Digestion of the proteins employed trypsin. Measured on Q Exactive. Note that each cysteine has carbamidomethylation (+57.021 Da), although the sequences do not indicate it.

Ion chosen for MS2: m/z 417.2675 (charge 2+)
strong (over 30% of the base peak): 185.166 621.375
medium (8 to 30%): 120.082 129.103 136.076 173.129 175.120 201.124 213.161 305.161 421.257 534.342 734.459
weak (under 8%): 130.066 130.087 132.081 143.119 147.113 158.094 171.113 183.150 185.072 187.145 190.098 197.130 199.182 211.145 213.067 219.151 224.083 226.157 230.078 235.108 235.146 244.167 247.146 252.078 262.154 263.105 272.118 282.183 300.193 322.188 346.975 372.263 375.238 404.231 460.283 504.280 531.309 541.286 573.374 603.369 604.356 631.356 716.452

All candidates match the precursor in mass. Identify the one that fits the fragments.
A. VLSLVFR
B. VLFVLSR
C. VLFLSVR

A - VLSLVFR. Tally of matched b and y ions: 8 for A, 6 for B and 4 for C.

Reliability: confident, 99%
Annotated peaks: 120.082: immonium F; 158.094: y1-NH3; 173.129: internal-LS-CO; 175.120: y1; 185.166: a2; 201.124: internal-LS; 213.161: b2; 219.151: internal-VF-CO; 247.146: internal-VF; 282.183: b3-H2O; 300.193: b3; 305.161: y2-NH3; 322.188: y2; 404.231: y3-NH3; 421.257: y3; 534.342: y4; 603.369: y5-H2O; 621.375: y5; 716.452: y6-H2O; 734.459: y6